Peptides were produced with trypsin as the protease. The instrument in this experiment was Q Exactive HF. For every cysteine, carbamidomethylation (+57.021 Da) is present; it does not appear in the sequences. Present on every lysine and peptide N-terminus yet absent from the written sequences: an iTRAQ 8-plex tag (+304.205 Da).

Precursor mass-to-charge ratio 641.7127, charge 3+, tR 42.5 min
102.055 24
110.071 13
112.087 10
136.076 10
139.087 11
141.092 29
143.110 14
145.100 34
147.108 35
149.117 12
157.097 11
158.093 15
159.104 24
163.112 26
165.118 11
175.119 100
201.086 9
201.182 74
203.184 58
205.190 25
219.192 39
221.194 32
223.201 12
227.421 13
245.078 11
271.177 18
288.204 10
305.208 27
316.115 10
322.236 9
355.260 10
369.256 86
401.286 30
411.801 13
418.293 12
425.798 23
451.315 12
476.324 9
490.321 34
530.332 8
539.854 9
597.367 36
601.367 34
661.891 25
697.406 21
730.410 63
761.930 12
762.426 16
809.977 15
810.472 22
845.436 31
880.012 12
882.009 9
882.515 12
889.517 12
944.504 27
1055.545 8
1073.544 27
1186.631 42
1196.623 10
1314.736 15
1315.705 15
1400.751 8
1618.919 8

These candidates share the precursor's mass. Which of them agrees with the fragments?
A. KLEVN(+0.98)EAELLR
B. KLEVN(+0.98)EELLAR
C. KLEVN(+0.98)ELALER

Option A.

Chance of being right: 99%
Peak assignments: imm(E) 102.055, imm(R-NH3) 112.087, y1-NH3 158.093, y1 175.119, internal EA 201.086, internal N(+0.98)E 245.078, y2-NH3 271.177, y2 288.204, internal N(+0.98)EA 316.115, b1++ 369.256, y3 401.286, b2++ 425.798, b3++ 490.321, y4 530.332, b4++ 539.854, b5++ 597.367, y5 601.367, b6++ 661.891, b7++ 697.406, y6 730.410, b8++ 761.930, b8++ isotope 762.426, y7 845.436, y8 944.504, y9-H2O 1055.545, y9 1073.544, y10 1186.631, b9-NH3 1618.919